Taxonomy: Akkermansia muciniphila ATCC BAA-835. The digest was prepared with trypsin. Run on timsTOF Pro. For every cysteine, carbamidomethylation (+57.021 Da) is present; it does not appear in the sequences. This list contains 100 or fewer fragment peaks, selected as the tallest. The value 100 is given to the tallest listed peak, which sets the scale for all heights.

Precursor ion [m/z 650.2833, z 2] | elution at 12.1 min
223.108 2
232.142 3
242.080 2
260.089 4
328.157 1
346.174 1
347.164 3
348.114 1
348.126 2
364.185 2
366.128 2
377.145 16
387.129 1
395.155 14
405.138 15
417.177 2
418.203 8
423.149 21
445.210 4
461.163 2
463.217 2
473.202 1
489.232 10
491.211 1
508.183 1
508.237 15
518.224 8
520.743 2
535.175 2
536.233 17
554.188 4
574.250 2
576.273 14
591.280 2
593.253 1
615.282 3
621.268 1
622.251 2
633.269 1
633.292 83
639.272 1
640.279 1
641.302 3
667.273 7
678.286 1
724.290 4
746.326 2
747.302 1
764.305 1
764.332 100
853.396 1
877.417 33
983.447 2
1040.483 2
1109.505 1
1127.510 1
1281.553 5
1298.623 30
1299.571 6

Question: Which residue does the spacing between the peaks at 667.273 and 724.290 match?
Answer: The observed gap, 57.017, agrees with the residue mass of glycine (G), 57.021.

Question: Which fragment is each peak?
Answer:
mz,ion
764.332,y8
633.292,y7
877.417,y9
423.149,b4
536.233,b5
405.138,b4-H2O
508.237,a5
395.155,a4
576.273,y6
518.224,b5-H2O
418.203,y4
667.273,b6
724.290,b7
260.089,b3
615.282,y7-H2O
347.164,y3
232.142,y2
520.743,y10++
746.326,y8-H2O
1040.483,y10
364.185,int SYI
366.128,int DSY
346.174,int SYI-H2O
747.302,y8-NH3
1109.505,y11-H2O
1127.510,y11

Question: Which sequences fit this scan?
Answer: GDSYIMGSAAN(+0.98)GR - near certain

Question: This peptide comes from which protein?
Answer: Outer membrane autotransporter barrel domain protein (Amuc_0687, B2UPY9), residues 872 to 884.

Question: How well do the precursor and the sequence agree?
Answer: That is an error of -3.1 ppm, since the calculated m/z is 650.2853.

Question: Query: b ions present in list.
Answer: b3, b4, b5, b6 and b7.

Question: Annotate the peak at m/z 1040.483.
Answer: m/z 1040.483 corresponds to y10, i.e. the last 10 residues (YIMGSAANGR), charge 1+.